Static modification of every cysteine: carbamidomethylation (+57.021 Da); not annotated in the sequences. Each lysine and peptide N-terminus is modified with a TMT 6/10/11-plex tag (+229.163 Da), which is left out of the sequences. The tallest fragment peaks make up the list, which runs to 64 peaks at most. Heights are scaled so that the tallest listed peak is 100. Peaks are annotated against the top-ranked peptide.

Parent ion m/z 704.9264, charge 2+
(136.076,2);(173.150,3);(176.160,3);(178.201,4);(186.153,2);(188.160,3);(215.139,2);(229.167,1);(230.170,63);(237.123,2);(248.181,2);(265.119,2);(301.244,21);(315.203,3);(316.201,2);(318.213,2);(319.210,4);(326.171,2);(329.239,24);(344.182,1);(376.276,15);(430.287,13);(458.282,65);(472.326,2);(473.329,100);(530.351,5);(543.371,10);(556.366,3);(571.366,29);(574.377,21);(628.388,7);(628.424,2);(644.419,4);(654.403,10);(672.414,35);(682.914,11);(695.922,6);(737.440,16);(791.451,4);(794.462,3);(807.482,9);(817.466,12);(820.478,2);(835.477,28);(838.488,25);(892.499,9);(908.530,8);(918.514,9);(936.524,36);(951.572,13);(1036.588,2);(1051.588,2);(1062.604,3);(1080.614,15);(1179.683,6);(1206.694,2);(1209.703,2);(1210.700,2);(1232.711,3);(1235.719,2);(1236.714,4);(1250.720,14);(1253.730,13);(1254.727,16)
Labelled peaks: Imm-Y = 136.08, int IT = 215.14, cleaved tag = 230.17, int TY-CO = 237.12, int TY = 265.12, a1 = 301.24, int EIT-H2O = 326.17, b1 = 329.24, int EIT = 344.18, y1 = 376.28, a2 = 430.29, b2 = 458.28, y2 = 473.33, a3 = 543.37, y3-H2O = 556.37, b3 = 571.37, y3 = 574.38, a4 = 644.42, b4-H2O = 654.40, b4 = 672.41, precursor-H2O++ = 695.92, y4 = 737.44, a5 = 807.48, b5-H2O = 817.47, y5-H2O = 820.48, b5 = 835.48, y5 = 838.49, a6 = 908.53, b6-H2O = 918.51, b6 = 936.52, y6 = 951.57, y7-H2O = 1062.60, y7 = 1080.61
Candidate: VEITYTPK
Reliability: very strong
Molecular formula: C60[13C]8H111N11[15N]2O18
Mass error: +0.2 ppm
Taxon: Mus musculus
Measured neutral mass: 1407.838 Da
Stretches of unproven order: none

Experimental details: The material is from Mus musculus. Recorded for this sample: run type: fraction series; material: liver; genotype: Hlcs floxed; time: 24 h fasted; tmt mix: eGFP-injected control and iCre-injected Hlcs liver knockout; fraction: 6. Enzyme: trypsin. Instrument: Orbitrap Fusion Lumos, HCD.